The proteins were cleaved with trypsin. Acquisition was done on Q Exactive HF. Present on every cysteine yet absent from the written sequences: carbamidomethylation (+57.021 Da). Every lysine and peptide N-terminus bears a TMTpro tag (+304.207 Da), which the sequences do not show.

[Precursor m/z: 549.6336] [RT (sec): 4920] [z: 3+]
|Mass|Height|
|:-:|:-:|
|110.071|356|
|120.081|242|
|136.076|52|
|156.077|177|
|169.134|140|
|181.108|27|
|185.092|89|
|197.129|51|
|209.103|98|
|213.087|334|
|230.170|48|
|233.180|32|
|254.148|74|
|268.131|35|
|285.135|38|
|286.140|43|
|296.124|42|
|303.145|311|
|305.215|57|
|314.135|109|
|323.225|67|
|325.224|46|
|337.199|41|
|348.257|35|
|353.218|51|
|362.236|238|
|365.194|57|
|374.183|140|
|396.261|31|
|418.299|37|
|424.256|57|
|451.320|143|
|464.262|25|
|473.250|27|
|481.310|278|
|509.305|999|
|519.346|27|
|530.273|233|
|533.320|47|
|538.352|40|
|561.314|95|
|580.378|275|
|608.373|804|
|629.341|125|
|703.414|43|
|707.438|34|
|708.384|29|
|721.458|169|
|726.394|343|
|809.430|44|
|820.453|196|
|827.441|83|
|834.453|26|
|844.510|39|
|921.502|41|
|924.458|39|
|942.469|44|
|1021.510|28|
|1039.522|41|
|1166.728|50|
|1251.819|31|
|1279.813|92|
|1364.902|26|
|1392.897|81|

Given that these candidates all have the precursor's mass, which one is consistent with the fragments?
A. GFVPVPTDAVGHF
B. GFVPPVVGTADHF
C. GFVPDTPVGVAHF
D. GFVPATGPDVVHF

C, namely GFVPDTPVGVAHF.

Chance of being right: 99%
What each peak is: 110.071: immonium H; 120.081: immonium F; 169.134: internal VP-CO; 181.108: internal AH-CO; 185.092: internal PD-CO; 197.129: internal VP; 209.103: internal AH; 213.087: internal PD; 254.148: internal PVG; 285.135: y2-H2O; 296.124: internal PDT-H2O; 303.145: y2; 305.215: intact tag; 314.135: internal PDT; 353.218: internal PVGV; 362.236: b1; 365.194: internal GVAH; 374.183: y3; 424.256: internal PVGVA; 473.250: y4; 481.310: a2; 509.305: b2; 530.273: y5; 561.314: internal PVGVAH; 580.378: a3; 608.373: b3; 629.341: y6; 726.394: y7; 809.430: y8-H2O; 820.453: b5; 827.441: y8; 921.502: b6; 924.458: y9-H2O; 942.469: y9; 1021.510: y10-H2O; 1039.522: y10